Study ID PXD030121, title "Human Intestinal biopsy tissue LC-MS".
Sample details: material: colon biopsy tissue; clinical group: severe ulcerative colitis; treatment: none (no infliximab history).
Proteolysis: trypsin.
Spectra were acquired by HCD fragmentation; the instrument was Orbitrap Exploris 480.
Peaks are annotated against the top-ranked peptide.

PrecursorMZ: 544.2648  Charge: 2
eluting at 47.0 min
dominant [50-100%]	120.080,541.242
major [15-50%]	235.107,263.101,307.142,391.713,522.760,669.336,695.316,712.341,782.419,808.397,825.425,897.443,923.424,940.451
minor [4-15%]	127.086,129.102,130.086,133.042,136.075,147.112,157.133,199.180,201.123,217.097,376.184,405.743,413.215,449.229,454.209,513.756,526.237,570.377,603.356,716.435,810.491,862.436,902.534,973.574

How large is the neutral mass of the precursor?
The value is 1086.515 Da, the product of (m/z − 1.00728) and 2.

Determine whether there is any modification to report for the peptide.
Yes, the peptide carries carbamylation on K4 and carbamidomethylation on C7.

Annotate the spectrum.
147.112: y1 +K, 307.142: y2 +C(+57.02), 454.209: y3 +F, 541.242: y4 +S, 712.341: y5 +K(+43.01), 825.425: y6 +I, 413.215: y6(2+), 940.451: y7 +D, 263.101: b2 +FD, 376.184: b3 +I, 129.102: y1-18, 130.086: y1-17, 695.316: y5-17, 808.397: y6-17, 923.424: y7-17, 235.107: a2, 120.080: imm F, 133.042: imm C(cam)

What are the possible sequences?
FDIK(+43.01)SFC(+57.02)K 90%

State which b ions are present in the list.
b2 and b3.

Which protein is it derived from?
Lumican (LUM, P51884), residues 289 to 296.

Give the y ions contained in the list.
y1, y2, y3, y4, y5, y6 and y7.

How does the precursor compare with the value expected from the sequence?
The deviation from the calculated m/z of 544.2657 is -1.6 ppm.